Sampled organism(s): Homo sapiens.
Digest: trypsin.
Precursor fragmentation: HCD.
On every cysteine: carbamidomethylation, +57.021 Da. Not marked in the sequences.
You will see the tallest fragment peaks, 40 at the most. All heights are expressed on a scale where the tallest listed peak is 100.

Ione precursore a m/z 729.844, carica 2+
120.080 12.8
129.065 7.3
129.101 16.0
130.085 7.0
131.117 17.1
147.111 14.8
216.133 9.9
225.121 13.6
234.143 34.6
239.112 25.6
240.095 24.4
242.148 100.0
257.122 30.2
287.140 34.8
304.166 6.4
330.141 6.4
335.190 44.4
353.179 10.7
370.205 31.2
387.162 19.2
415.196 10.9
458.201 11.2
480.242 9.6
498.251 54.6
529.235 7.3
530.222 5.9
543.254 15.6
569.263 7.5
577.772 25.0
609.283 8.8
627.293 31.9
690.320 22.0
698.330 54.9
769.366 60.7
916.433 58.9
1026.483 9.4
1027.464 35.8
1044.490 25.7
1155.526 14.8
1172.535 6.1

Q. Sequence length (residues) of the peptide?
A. It contains 12 residues.

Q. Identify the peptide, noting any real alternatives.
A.
1. (ac)-MIQQFAAEYTSK: 99%

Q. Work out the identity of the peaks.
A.
int. IQ 242.148
y7 769.366
y8 916.433
y6 698.330
y4 498.251
y3 335.190
y9-NH3 1027.464
b2 287.140
y2 234.143
y5 627.293
int. IQQ 370.205
int. QQ 257.122
y9 1044.490
y10-H2O++ 577.772
b5 690.320
y1-H2O 129.101
b4 543.254
y1 147.111
y10-NH3 1155.526
imm(F) 120.080
b3 415.196
y2-H2O 216.133
y4-H2O 480.242
y9-H2O 1026.483
y5-H2O 609.283
y1-NH3 130.085

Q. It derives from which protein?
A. Ligand-dependent corepressor (LCOR, Q96JN0), residues 4 to 15.

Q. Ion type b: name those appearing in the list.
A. b2, b3, b4 and b5.